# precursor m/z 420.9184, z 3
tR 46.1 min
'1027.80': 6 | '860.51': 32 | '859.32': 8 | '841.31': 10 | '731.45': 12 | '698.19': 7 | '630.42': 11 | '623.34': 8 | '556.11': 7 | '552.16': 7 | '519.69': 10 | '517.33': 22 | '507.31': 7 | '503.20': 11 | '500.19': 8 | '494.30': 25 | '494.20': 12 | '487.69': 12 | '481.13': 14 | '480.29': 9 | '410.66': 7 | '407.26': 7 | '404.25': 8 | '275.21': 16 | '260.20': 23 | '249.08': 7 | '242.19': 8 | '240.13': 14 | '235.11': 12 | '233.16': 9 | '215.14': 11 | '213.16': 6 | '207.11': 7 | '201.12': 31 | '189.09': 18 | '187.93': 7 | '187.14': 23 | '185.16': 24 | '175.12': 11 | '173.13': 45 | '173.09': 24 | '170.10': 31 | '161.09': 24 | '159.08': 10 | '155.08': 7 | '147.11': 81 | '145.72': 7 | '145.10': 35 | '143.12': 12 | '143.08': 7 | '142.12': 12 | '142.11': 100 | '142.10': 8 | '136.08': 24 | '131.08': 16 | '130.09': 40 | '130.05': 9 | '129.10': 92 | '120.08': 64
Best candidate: TSLVETLLEKK
Estimated probability: 0.99
Chemical formula: C56H101N13O19; Precursor mass error: -0.2 ppm; Explained intensity: 32%; Bond coverage: 9 of 10; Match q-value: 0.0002; Observed mass: 1259.733 Da
Peak assignments:
'1027.80': 6 [?] | '860.51': 32 [y7] | '859.32': 8 [?] | '841.31': 10 [?] | '731.45': 12 [y6] | '698.19': 7 [?] | '630.42': 11 [y5] | '623.34': 8 [?] | '556.11': 7 [?] | '552.16': 7 [?] | '519.69': 10 [?] | '517.33': 22 [y4] | '507.31': 7 [?] | '503.20': 11 [?] | '500.19': 8 [?] | '494.30': 25 [?] | '494.20': 12 [?] | '487.69': 12 [?] | '481.13': 14 [?] | '480.29': 9 [y8²⁺] | '410.66': 7 [?] | '407.26': 7 [?] | '404.25': 8 [y3] | '275.21': 16 [y2] | '260.20': 23 [?] | '249.08': 7 [?] | '242.19': 8 [?] | '240.13': 14 [?] | '235.11': 12 [?] | '233.16': 9 [?] | '215.14': 11 [?] | '213.16': 6 [?] | '207.11': 7 [?] | '201.12': 31 [?] | '189.09': 18 [b2] | '187.93': 7 [?] | '187.14': 23 [?] | '185.16': 24 [?] | '175.12': 11 [?] | '173.13': 45 [?] | '173.09': 24 [?] | '170.10': 31 [?] | '161.09': 24 [a2] | '159.08': 10 [?] | '155.08': 7 [?] | '147.11': 81 [y1] | '145.72': 7 [?] | '145.10': 35 [?] | '143.12': 12 [?] | '143.08': 7 [?] | '142.12': 12 [?] | '142.11': 100 [?] | '142.10': 8 [?] | '136.08': 24 [?] | '131.08': 16 [?] | '130.09': 40 [y1-NH3] | '130.05': 9 [?] | '129.10': 92 [y1-H2O] | '120.08': 64 [?]

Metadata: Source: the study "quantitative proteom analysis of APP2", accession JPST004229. The sample analysed here came from Arabidopsis thaliana. The proteins had been digested by trypsin. Instrument: Orbitrap Exploris 480, HCD.